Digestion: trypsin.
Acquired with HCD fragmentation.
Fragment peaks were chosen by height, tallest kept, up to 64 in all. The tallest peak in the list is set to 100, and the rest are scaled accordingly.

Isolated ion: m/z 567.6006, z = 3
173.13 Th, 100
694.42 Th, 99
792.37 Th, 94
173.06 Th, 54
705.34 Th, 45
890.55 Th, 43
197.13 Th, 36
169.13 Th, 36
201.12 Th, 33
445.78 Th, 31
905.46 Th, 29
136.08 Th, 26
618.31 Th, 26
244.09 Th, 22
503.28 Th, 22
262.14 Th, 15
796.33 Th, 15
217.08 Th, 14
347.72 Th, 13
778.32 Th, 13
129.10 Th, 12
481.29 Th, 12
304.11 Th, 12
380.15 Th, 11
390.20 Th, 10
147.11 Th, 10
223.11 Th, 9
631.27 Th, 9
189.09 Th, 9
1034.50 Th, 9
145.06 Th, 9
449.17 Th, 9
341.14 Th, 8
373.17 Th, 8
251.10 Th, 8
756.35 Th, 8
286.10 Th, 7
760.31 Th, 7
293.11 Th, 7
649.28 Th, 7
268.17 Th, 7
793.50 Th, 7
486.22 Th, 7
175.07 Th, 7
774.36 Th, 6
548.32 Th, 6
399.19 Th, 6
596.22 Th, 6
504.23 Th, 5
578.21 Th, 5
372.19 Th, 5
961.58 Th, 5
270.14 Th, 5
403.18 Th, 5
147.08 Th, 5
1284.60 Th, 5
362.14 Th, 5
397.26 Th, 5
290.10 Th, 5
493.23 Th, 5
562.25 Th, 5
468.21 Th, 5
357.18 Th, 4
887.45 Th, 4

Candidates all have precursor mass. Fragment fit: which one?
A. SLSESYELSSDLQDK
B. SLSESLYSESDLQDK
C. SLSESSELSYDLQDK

A
Counting the matched b and y ions gives 13 for A, 9 for B and 8 for C.

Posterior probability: 99%
Fragment matches: 129.10 is y1-H2O; 136.08 is imm(Y); 147.08 is internal SS-CO; 147.11 is y1; 173.13 is a2; 175.07 is internal SS; 189.09 is internal SE-CO; 201.12 is b2; 217.08 is internal SE; 223.11 is internal SY-CO; 244.09 is internal QD; 251.10 is internal SY; 262.14 is y2; 270.14 is b3-H2O; 286.10 is internal SES-H2O; 290.10 is internal SSD; 293.11 is internal YE; 304.11 is internal SES; 357.18 is internal DLQ; 362.14 is internal ESY-H2O; 372.19 is y3-H2O; 373.17 is y3-NH3; 380.15 is internal ESY; 390.20 is y3; 399.19 is b4-H2O; 403.18 is internal LSSD; 486.22 is b5-H2O; 493.23 is internal SYEL; 503.28 is y4; 504.23 is b5; 618.31 is y5; 649.28 is b6-H2O; 705.34 is y6; 774.36 is y7-H2O; 778.32 is b7-H2O; 792.37 is y7; 796.33 is b7; 887.45 is y8-H2O; 905.46 is y8; 1034.50 is y9; 1284.60 is y11